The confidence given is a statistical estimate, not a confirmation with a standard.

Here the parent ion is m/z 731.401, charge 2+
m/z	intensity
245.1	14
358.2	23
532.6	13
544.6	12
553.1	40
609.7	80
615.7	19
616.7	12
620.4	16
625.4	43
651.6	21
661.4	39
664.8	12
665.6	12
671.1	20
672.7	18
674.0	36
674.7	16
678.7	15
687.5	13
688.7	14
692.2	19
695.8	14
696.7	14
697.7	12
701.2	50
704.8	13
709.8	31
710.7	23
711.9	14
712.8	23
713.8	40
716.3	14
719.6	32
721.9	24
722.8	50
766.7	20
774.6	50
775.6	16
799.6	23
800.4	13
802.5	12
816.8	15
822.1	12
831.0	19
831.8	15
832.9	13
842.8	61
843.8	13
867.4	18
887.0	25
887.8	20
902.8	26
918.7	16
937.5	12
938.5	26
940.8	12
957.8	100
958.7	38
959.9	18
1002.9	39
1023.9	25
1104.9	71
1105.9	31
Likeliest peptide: DELFDINAGIVKK
Confidence: 99%
PTMs: none | Calculated monoisotopic mass: 1460.7875 Da | Explained intensity: 38% | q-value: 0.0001 | Observed mass: 1460.787 Da
Peak identities:
  544.6 y5
  615.7 y6
  842.8 y8
  957.8 y9
  1104.9 y10
  553.1 y10(2+)
  609.7 y11(2+)
  674.0 y12(2+)
  245.1 b2
  358.2 b3
  620.4 b5
  918.7 b8
  722.8 prec-H2O(2+)
  843.8 y8 M+1
  958.7 y9 M+1
  1105.9 y10 M+1

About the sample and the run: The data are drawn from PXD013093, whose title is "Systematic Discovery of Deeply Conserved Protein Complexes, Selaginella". The sample was sourced from Selaginella moellendorffii. Recorded for this sample: run type: fraction series; material: green tissue; extract: native protein extract, size exclusion chromatography; fraction: SEC fraction 26. Enzyme: trypsin. Analysis was carried out on Orbitrap Fusion Lumos. Fragment tolerance: 0.5 m/z.